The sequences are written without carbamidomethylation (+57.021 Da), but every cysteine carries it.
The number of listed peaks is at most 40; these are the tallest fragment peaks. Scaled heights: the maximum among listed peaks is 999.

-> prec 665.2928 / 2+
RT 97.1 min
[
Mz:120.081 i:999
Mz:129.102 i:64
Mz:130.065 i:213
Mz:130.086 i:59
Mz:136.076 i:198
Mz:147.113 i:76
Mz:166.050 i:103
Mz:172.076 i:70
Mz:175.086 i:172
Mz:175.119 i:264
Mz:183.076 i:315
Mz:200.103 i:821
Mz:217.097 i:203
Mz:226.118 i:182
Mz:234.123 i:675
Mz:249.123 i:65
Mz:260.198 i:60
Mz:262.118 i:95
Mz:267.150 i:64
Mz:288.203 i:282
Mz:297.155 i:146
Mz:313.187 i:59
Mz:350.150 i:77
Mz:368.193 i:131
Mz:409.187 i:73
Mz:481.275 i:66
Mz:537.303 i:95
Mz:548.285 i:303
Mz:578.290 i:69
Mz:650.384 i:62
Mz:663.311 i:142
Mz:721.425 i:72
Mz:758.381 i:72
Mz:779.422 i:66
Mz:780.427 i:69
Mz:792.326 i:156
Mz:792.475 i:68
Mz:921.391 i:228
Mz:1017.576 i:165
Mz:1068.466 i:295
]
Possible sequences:
1. NFFEEDMEIR | 0.99
Mods: none | Calculated monoisotopic mass: 1328.5707 Da | Error: +0.3 ppm | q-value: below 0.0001 | Species: Proteus mirabilis | Measured neutral mass: 1328.571 Da
Fragment assignments:
[
Mz:120.081 i:999 ion:immonium F
Mz:129.102 i:64 ion:n/a
Mz:130.065 i:213 ion:n/a
Mz:130.086 i:59 ion:n/a
Mz:136.076 i:198 ion:n/a
Mz:147.113 i:76 ion:n/a
Mz:166.050 i:103 ion:n/a
Mz:172.076 i:70 ion:n/a
Mz:175.086 i:172 ion:n/a
Mz:175.119 i:264 ion:y1
Mz:183.076 i:315 ion:n/a
Mz:200.103 i:821 ion:n/a
Mz:217.097 i:203 ion:n/a
Mz:226.118 i:182 ion:n/a
Mz:234.123 i:675 ion:a2
Mz:249.123 i:65 ion:n/a
Mz:260.198 i:60 ion:n/a
Mz:262.118 i:95 ion:b2
Mz:267.150 i:64 ion:n/a
Mz:288.203 i:282 ion:y2
Mz:297.155 i:146 ion:n/a
Mz:313.187 i:59 ion:n/a
Mz:350.150 i:77 ion:n/a
Mz:368.193 i:131 ion:n/a
Mz:409.187 i:73 ion:b3
Mz:481.275 i:66 ion:n/a
Mz:537.303 i:95 ion:n/a
Mz:548.285 i:303 ion:y4
Mz:578.290 i:69 ion:n/a
Mz:650.384 i:62 ion:n/a
Mz:663.311 i:142 ion:y5
Mz:721.425 i:72 ion:n/a
Mz:758.381 i:72 ion:n/a
Mz:779.422 i:66 ion:n/a
Mz:780.427 i:69 ion:n/a
Mz:792.326 i:156 ion:n/a
Mz:792.475 i:68 ion:n/a
Mz:921.391 i:228 ion:y7
Mz:1017.576 i:165 ion:n/a
Mz:1068.466 i:295 ion:y8
]

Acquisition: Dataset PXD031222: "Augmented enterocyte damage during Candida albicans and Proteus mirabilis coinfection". The study's record names Candida albicans and Proteus mirabilis HI4320. Proteins were digested with trypsin. Mass spectrometer: Q Exactive HF.